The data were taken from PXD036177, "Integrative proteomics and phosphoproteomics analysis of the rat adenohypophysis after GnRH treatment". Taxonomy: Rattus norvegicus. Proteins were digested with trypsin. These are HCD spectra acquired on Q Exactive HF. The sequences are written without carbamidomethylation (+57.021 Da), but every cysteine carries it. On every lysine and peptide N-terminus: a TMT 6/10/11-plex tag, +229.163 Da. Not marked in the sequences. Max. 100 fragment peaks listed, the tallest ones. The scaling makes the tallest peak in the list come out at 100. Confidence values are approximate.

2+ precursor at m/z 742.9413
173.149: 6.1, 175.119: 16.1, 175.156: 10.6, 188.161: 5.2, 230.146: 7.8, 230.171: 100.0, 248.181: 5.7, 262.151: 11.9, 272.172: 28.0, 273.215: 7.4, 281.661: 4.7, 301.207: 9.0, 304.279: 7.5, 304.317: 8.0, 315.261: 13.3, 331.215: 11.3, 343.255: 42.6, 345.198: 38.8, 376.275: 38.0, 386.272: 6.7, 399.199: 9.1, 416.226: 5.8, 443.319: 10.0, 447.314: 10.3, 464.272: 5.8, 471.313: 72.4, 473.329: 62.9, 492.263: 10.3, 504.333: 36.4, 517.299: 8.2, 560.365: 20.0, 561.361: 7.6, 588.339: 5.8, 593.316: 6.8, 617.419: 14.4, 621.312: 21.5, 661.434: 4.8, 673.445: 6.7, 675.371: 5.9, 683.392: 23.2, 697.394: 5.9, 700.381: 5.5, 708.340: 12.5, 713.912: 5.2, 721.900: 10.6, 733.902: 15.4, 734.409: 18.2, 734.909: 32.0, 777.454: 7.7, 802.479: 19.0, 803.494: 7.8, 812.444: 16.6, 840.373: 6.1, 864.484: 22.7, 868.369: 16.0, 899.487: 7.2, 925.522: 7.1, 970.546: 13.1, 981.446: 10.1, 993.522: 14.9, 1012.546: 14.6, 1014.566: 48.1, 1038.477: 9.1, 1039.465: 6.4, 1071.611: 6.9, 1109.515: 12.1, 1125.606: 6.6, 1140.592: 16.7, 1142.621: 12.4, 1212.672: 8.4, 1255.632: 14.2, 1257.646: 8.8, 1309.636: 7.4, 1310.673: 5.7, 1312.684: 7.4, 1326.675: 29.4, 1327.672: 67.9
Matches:
1) LQPDELSPK: 99%
Modifications: only the fixed ones; Precursor error: +1.9 ppm; Share of listed intensity explained: 41%; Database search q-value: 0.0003; Protein: Receptor-type tyrosine-protein phosphatase N2 (Ptprn2, Q63475); Residues: 220-228; Species: Rattus norvegicus; Stretches of unproven order: P3-D4
Annotation: whole tag (230.171); b2 (471.313); y2 (473.329); y7 (1014.566); b1 (343.255); y1 (376.275); b4 (683.392); y3 (560.365); y5 (802.479); b5 (812.444); b7 (1012.546); a1 (315.261); y8 (1142.621); a2 (443.319); b6 (925.522); y4 (673.445); y8-NH3 (1125.606)
Probably mixed in: DFESCLGAK [z=2] - y2 (447.314); b2 (492.263); y3 (504.333); y4 (617.419); b3 (621.312); b4 (708.340); y5 (777.454); y6 (864.484); b5 (868.369); y7 (993.522); b7 (1038.477); b8 (1109.515); y8 (1140.592)